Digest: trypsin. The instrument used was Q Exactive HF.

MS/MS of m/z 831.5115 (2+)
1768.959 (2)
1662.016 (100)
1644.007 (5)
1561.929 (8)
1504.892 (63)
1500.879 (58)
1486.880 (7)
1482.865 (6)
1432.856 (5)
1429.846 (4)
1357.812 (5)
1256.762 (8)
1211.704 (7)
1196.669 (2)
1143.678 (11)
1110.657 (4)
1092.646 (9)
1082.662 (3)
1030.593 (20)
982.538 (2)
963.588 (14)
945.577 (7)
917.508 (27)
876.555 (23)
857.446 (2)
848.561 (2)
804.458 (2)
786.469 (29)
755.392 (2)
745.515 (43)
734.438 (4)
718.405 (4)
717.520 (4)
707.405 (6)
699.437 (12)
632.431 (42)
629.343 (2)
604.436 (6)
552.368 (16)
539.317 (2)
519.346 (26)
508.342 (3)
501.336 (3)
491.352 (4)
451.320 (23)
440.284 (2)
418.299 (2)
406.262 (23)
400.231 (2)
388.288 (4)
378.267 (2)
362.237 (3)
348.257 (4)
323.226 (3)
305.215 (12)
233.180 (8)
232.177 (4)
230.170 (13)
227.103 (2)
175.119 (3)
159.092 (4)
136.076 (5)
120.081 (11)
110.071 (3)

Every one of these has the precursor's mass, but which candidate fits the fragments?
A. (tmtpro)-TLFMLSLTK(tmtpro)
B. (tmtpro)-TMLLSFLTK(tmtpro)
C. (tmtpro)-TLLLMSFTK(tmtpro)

Pick C, (tmtpro)-TLLLMSFTK(tmtpro).

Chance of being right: 0.99
Explained peaks: 451.320 is y1; 552.368 is y2; 699.437 is y3; 786.469 is y4; 917.508 is y5; 1030.593 is y6; 1143.678 is y7; 1256.762 is y8; 406.262 is b1; 519.346 is b2; 632.431 is b3; 745.515 is b4; 876.555 is b5; 963.588 is b6; 1110.657 is b7; 1211.704 is b8; 501.336 is b2-18; 945.577 is b6-18; 1092.646 is b7-18; 378.267 is a1; 491.352 is a2; 604.436 is a3; 717.520 is a4; 848.561 is a5; 1082.662 is a7; 1662.016 is prec; 120.081 is Imm-F; 305.215 is whole tag